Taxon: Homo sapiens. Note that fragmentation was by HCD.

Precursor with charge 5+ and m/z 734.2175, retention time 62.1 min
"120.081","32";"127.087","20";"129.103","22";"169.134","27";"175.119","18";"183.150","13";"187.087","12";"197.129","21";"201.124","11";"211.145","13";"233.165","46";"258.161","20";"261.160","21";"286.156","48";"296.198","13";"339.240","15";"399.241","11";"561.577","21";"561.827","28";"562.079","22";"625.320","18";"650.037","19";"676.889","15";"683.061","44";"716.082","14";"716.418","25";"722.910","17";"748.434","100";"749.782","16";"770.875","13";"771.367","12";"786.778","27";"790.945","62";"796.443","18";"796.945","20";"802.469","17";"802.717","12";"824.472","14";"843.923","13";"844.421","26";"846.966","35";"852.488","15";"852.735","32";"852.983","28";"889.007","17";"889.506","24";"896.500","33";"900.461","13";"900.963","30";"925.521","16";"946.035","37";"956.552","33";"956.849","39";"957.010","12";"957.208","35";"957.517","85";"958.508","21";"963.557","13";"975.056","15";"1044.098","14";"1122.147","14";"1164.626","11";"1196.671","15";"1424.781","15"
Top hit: RLFNSPLKPLADLDPVVVTFWYRAPELLLGAR 0.90
PTMs: none; Elemental formula: C174H272N44O43
Peak assignments:
y1 175.119
y12++ 722.910
y13++ 796.443
y14++ 846.966
y15++ 896.500
y16++ 946.035
y18++ 1044.098
b12++ 676.889
b14++ 790.945
b16++ 889.007
b2-NH3++ 127.087
internal PVV 296.198
internal PLK 339.240
internal PLADLD 625.320
imm. F 120.081
y13++ 13C 796.945
b16++ 13C 889.506